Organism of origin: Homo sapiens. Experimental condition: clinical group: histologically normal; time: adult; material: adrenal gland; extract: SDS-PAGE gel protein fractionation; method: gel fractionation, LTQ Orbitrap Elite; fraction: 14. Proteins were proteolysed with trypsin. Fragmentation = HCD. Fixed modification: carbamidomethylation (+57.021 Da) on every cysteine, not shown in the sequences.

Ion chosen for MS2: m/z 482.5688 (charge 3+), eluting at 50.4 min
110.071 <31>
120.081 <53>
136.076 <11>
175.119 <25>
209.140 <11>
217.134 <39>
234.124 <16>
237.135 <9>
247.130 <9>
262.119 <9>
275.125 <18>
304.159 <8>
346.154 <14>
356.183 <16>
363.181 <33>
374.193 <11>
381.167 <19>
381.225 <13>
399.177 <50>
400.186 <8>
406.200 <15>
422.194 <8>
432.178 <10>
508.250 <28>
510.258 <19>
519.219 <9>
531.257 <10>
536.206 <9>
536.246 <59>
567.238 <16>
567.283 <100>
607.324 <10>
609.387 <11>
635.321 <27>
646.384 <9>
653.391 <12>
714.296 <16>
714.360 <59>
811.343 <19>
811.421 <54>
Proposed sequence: NFHHVPFGFGMR
ID confidence: near certain
Elemental formula: C68H92N20O14S; Calculated monoisotopic mass: 1444.6823 Da; Mass error: +1.6 ppm; Intensity explained: 37%; Organism: Homo sapiens
Peak identities: immonium H at 110.071, immonium F at 120.081, y1 at 175.119, internal-HV-CO at 209.140, a2 at 234.124, internal-HV at 237.135, internal-HH-CO at 247.130, b2 at 262.119, internal-HH at 275.125, y3-NH3 at 346.154, y3 at 363.181, internal-HHV at 374.193, b3-H2O at 381.167, b3 at 399.177, y7(2+) at 406.200, internal-FHH at 422.194